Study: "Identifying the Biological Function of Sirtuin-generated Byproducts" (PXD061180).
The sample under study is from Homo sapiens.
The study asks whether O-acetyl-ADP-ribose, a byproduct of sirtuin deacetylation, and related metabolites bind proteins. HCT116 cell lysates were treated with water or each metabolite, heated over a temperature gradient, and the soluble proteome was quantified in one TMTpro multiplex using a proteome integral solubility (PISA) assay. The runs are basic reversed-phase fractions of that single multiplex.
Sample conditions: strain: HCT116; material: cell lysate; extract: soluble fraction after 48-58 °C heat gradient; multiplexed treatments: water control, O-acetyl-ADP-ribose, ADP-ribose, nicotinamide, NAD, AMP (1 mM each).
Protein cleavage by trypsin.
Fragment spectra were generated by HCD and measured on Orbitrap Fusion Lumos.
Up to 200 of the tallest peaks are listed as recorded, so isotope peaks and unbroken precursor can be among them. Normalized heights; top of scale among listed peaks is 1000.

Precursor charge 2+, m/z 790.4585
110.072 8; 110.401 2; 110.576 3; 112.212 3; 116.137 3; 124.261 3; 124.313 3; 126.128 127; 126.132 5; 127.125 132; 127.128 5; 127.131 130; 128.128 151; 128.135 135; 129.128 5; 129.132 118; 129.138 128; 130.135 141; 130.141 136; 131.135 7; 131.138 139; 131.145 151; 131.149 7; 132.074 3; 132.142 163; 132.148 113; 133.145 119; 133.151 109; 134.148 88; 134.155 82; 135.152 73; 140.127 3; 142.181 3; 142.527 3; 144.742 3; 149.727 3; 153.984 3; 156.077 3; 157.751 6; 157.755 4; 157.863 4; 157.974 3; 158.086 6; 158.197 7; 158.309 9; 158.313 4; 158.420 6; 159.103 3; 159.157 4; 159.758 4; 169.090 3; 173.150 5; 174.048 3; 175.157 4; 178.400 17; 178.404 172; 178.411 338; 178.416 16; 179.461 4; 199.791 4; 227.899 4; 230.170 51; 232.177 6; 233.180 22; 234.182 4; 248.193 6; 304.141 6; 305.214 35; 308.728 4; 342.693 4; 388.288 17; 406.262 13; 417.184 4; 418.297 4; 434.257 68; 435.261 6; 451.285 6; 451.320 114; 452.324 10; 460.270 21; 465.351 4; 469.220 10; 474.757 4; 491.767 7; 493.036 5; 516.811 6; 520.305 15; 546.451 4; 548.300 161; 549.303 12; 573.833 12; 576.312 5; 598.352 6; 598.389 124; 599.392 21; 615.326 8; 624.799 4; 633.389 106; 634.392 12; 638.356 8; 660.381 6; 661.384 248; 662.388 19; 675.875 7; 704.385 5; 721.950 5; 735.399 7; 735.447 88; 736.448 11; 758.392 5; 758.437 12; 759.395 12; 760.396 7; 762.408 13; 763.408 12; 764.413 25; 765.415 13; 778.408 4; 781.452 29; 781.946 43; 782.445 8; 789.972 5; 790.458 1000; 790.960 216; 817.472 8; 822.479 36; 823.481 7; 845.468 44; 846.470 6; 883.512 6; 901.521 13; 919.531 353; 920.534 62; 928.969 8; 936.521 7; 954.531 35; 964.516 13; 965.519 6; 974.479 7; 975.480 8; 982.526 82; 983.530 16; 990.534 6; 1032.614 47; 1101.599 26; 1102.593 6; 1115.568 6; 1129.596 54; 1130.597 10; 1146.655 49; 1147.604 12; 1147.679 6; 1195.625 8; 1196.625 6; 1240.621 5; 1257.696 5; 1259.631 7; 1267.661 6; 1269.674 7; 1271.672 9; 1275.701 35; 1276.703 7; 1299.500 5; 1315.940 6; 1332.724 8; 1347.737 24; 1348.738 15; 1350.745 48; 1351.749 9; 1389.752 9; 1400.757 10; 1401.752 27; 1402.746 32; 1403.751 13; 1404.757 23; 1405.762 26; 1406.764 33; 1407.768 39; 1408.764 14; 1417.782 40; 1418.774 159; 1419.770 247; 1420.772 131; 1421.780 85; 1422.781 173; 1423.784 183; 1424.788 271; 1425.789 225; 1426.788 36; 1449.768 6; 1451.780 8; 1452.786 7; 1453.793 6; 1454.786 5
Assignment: [TMTpro]-ENLPSHFK[TMTpro] - 99%
Chemical formula: C60[13C]14H116N14[15N]4O19 | Precursor mass error: +0.6 ppm | Cleavages seen: 7 of 7 | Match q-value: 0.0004 | Source protein: Phosphatidylinositol 5-phosphate 4-kinase type-2 gamma (PIP4K2C, Q8TBX8) | Residues: 92-99
Assigned peaks:
mz,ion
110.07,immonium H
126.13,reporter ion
126.13,reporter ion
127.13,reporter ion
127.13,reporter ion
127.13,reporter ion
128.13,reporter ion
128.14,reporter ion
129.13,reporter ion
129.13,reporter ion
129.14,reporter ion
130.14,reporter ion
130.14,reporter ion
131.14,reporter ion
131.14,reporter ion
131.15,reporter ion
131.15,reporter ion
132.14,reporter ion
132.15,reporter ion
133.15,reporter ion
133.15,reporter ion
134.15,reporter ion
134.16,reporter ion
135.15,reporter ion
305.21,cleaved tag
406.26,a(1)
434.26,b(1)
435.26,b(1) M+1
451.32,y(1)
452.32,y(1) M+1
460.27,y(5)²⁺
469.22,int. PSHF
491.77,b(6)²⁺
516.81,y(6)²⁺
520.31,a(2)
548.30,b(2)
549.30,b(2) M+1
573.83,y(7)²⁺
598.39,y(2)
599.39,y(2) M+1
633.39,a(3)
634.39,a(3) M+1
661.38,b(3)
662.39,b(3) M+1
735.45,y(3)
736.45,y(3) M+1
758.44,b(4)
781.45,precursor-H2O²⁺
781.95,precursor-NH3²⁺
782.45,precursor-NH3²⁺ M+1
790.46,precursor²⁺
790.96,precursor²⁺ M+1
817.47,a(5)
822.48,y(4)
823.48,y(4) M+1
845.47,b(5)
846.47,b(5) M+1
901.52,y(5)-H2O
919.53,y(5)
920.53,y(5) M+1
954.53,a(6)
964.52,b(6)-H2O
965.52,b(6)-H2O M+1
982.53,b(6)
983.53,b(6) M+1
1032.61,y(6)
1101.60,a(7)
1129.60,b(7)
1130.60,b(7) M+1
1146.66,y(7)